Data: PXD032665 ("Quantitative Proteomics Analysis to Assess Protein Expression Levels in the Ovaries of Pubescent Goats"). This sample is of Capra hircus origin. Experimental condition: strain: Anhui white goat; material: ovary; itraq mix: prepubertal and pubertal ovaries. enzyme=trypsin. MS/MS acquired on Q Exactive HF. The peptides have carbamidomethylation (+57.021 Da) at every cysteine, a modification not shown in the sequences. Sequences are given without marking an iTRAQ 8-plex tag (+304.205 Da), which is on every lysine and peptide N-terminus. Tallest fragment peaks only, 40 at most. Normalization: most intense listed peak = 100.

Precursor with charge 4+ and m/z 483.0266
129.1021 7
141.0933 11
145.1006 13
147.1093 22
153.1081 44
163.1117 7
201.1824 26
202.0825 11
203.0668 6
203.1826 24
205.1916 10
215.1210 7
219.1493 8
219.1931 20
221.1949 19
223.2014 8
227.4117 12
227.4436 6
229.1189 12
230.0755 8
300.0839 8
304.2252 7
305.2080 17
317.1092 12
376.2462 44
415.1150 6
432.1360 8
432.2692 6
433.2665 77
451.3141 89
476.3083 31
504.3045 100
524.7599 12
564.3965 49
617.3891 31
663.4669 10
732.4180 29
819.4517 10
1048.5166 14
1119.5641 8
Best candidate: AGALN(+0.98)SNDAFVLK
Reliability: 0.98
Alternatives: n/a
Modifications: deamidation on N5 | Formula: C72[13C]14H141N21[15N]2O26 | Monoisotopic mass: 1928.0829 Da | Precursor mass error: -2.9 ppm | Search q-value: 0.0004 | Observed mass: 1928.077 Da
Ions assigned: 202.0825 (internal-SN), 203.0668 (internal-N(+0.98)S), 229.1189 (internal-LN(+0.98)), 230.0755 (internal-ND), 317.1092 (internal-N(+0.98)SN), 376.2462 (b1), 432.1360 (internal-N(+0.98)SND), 433.2665 (b2), 451.3141 (y1), 476.3083 (a3), 504.3045 (b3), 564.3965 (y2), 617.3891 (b4), 663.4669 (y3), 732.4180 (b5), 819.4517 (b6), 1048.5166 (b8), 1119.5641 (b9)